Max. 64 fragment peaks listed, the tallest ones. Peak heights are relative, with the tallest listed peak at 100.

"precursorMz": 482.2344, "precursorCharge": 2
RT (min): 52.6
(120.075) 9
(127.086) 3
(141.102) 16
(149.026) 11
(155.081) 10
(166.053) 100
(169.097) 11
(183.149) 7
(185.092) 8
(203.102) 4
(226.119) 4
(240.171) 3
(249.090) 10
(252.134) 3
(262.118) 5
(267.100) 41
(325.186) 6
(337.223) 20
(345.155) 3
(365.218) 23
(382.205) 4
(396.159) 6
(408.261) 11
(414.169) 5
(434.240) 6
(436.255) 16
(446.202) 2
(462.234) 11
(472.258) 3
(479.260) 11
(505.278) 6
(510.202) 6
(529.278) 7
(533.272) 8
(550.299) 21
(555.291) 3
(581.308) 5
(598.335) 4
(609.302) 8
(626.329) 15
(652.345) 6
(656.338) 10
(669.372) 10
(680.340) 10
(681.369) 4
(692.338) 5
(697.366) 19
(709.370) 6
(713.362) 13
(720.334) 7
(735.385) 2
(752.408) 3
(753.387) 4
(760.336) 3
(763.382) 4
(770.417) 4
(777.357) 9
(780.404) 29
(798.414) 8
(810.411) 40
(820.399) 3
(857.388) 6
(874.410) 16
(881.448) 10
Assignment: APGPINFTM[+15.9949] (99%)
Formula: C43H66N10O13S
Calculated mass: 962.4532 Da
Precursor mass error: +1.1 ppm
Share of listed intensity explained: 66%
Cleavages seen: 6 of 8
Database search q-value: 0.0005
Precursor neutral mass: 962.454 Da
Assignments: int. PG-CO at 127.086; a2 at 141.102; int. PG at 155.081; y1 at 166.053; b2 at 169.097; y2-CH4SO at 203.102; b3 at 226.119; y2-H2O at 249.090; int. PGP at 252.134; int. NF at 262.118; y2 at 267.100; int. PIN at 325.186; int. PGPI at 365.218; y3-H2O at 396.159; a5 at 408.261; y3 at 414.169; b5 at 436.255; int. PINF at 472.258; int. PGPIN at 479.260; y4-H2O at 510.202; b6-NH3 at 533.272; b6 at 550.299; int. PGPINF at 626.329; a7 at 669.372; b7-NH3 at 680.340; b7 at 697.366; y6-H2O at 720.334; a8 at 770.417; y7-H2O at 777.357; b8-H2O at 780.404; b8 at 798.414; y8-H2O at 874.410

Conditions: The sample comes from Homo sapiens. Sample conditions: strain: C1R.B*07:02; material: B-lymphoblastoid cells; genotype: transfected with HLA-B*07:02; treatment: uninfected; extract: HLA class I peptides immunopurified with W6/32 antibody; fraction: pool 3. Was there a digestion step? No, the peptides were measured without protease treatment. Spectra were acquired on Q Exactive.